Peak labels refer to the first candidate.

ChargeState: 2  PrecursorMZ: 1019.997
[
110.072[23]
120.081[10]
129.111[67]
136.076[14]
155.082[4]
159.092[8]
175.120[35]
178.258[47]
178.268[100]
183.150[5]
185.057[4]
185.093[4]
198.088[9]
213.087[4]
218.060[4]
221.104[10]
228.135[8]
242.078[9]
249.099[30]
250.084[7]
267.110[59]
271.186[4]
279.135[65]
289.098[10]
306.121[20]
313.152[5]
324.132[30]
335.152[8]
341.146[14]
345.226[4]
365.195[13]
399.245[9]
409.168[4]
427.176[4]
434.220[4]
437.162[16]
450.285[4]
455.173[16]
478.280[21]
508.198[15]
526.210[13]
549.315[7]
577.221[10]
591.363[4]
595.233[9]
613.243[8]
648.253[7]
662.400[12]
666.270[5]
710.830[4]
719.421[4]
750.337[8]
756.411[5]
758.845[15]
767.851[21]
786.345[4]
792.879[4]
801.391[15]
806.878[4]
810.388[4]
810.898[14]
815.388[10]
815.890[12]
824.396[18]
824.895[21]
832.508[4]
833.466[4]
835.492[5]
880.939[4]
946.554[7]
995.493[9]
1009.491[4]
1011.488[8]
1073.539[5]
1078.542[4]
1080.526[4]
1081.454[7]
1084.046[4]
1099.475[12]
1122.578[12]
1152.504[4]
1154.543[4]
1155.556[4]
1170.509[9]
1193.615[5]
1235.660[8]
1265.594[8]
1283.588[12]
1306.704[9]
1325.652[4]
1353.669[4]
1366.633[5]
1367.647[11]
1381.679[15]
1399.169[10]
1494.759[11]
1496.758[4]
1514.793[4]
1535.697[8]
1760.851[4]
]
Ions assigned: y2 +PY = 279.135, y7 = 756.411, b2 +EH = 267.110, b3 +G = 324.132, b4 +M = 455.173, b5 +A = 526.210, b6 +S = 613.243, b11 = 1099.475, b12 +A = 1170.509, b13 +L = 1283.588, b14^2 +H = 710.830, b16^2 +GG = 767.851, b17^2 +L = 824.396, b18 +I = 1760.851, b18^2 = 880.939, y15-NH3 = 1496.758, b2-H2O = 249.099, b3-H2O = 306.121, b4-H2O = 437.162, b5-H2O = 508.198, b6-H2O = 595.233, b7-H2O = 666.270, b11-H2O = 1081.454, b12-H2O = 1152.504, b13-H2O = 1265.594, b16-H2O^2 = 758.845, b17-H2O^2 = 815.388, a4 = 427.176, precursor-NH3^2 = 1011.488, int(GGL) = 228.135, int(LHGG) = 365.195, imm. H = 110.072, imm. Y = 136.076, b17-H2O^2 isotope = 815.890, b17^2 isotope = 824.895
Plausible peptides:
* EHGMASAMNGIALHGGLIPY - 0.99
PTMs: none | Matched intensity: 44% | Cleavages seen: 12 of 19 | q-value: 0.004 | From protein: Transketolase (tkt, Q2K4I5) | Residues: 398-417 | Organism: Rhizobium etli | Observed mass: 2037.979 Da | Termini: one end was not made by the enzyme | Order not shown by the fragments: E1-H2, A7-I11, P19-Y20

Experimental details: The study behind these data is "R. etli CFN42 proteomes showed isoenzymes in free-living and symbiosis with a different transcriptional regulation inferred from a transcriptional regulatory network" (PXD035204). Sampled organism(s): Rhizobium etli CFN 42. Experimental condition: strain: CFN42; material: bacteroids from root nodules; setting: symbiosis with Phaseolus vulgaris; time: 18 days post-inoculation. Proteolysis was carried out with trypsin. Instrument: LTQ, HCD.